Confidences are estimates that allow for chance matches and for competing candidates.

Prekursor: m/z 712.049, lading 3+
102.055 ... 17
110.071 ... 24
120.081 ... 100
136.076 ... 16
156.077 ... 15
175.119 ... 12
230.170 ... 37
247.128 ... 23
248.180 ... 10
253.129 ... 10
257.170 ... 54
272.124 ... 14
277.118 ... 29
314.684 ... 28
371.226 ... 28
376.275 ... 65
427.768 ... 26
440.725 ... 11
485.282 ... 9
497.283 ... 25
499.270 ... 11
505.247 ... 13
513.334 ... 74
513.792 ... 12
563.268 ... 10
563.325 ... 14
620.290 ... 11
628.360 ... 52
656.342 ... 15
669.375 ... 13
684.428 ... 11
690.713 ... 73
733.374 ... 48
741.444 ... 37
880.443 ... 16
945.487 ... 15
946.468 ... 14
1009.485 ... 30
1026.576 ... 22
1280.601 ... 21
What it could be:
1. [TMT6plex]-AM[Oxidation]DGIFEVGDILDHK[TMT6plex]	0.99
Calculated mass: 2133.1182 Da | Bonds covered: 12 of 14 | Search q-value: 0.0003 | Source protein: Uncharacterized protein (DQK91_11545, A0A6P1ZFL5) | Location: 65-79 | Species: Oceanidesulfovibrio marinus | Neutral mass: 2133.125 Da | Residues whose order the peaks leave open: A1-D3
Annotated peaks: imm E at 102.055; imm H at 110.071; imm F at 120.081; cleaved tag at 230.170; y2^2 at 257.170; internal-VGD at 272.124; internal-FE at 277.118; y3^2 at 314.684; y4^2 at 371.226; y1 at 376.275; y5^2 at 427.768; y6^2 at 485.282; b3-64 at 499.270; y2 at 513.334; y7^2 at 513.792; b3 at 563.268; y8^2 at 563.325; b4 at 620.290; y3 at 628.360; b5-64 at 669.375; parent-64^3 at 690.713; b5 at 733.374; y4 at 741.444; b6 at 880.443; b7-64 at 945.487; b7 at 1009.485; y7 at 1026.576; b10 at 1280.601

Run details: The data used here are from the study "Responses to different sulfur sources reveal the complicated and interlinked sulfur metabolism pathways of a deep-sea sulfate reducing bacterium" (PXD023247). The biological material was derived from Oceanidesulfovibrio marinus. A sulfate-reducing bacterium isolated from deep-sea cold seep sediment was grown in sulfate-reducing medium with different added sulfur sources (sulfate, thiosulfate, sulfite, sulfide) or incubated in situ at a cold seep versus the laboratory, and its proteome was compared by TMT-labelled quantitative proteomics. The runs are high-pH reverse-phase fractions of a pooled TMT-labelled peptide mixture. Sample details: run type: fraction series; strain: CS1; material: cells. The protein sample was treated with trypsin for digestion. The mass spectrometer used was Q Exactive Plus, with HCD as the fragmentation method.